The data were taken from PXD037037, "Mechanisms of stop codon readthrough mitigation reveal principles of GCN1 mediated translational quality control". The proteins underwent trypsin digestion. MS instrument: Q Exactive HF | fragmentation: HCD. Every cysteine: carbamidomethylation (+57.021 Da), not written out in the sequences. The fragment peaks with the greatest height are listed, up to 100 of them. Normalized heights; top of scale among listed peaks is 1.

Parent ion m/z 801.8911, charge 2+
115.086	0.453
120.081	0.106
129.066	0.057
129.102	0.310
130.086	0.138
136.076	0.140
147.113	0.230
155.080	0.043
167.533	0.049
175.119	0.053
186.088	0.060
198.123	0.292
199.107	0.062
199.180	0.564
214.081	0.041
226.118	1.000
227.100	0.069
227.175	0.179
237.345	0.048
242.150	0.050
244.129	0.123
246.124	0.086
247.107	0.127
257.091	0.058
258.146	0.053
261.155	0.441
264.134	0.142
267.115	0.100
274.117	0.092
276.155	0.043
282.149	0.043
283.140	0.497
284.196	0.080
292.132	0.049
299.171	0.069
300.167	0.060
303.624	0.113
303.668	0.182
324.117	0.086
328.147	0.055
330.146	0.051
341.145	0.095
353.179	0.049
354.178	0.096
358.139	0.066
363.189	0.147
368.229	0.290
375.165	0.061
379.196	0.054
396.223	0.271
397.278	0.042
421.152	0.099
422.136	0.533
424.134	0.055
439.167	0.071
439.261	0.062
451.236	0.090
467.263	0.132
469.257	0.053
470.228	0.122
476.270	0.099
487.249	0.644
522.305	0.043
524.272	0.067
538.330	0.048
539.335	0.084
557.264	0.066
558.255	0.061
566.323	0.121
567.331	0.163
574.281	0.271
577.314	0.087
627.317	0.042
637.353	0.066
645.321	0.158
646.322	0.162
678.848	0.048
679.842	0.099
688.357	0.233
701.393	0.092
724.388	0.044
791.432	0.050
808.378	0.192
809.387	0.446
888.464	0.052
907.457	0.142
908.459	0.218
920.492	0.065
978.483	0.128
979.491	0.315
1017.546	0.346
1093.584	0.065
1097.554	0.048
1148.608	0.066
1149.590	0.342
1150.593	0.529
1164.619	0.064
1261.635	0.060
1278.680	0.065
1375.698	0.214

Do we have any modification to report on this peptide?
Yes, modified as follows: oxidation on M3.

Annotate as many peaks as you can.
147.11 y1 +K, 276.16 y2 +E, 363.19 y3 +S, 476.27 y4 +I, 577.31 y5 +T, 396.22 y7 2+ +TL, 920.49 y8 +E, 1017.55 y9 +P, 1164.62 y10 +F, 292.13 b2 +QY, 439.17 b3 +M[Oxidation], 129.10 y1-H2O, 130.09 y1-NH3, 258.15 y2-H2O, 274.12 b2-H2O, 375.17 b3-CH4SO, 421.15 b3-H2O, 422.14 b3-NH3, 264.13 a2, 120.08 F immonium, 136.08 Y immonium

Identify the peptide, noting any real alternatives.
QYM[Oxidation]FPETLTISEK (99%)
Probable second peptide in the scan: LLPQGLAVYASPENK, charge 2, m/z 800.44; its peaks: 227.18 b2, 261.16 y2, 487.25 y4, 574.28 y5, 645.32 y6, 808.38 y7, 907.46 y8, 978.48 y9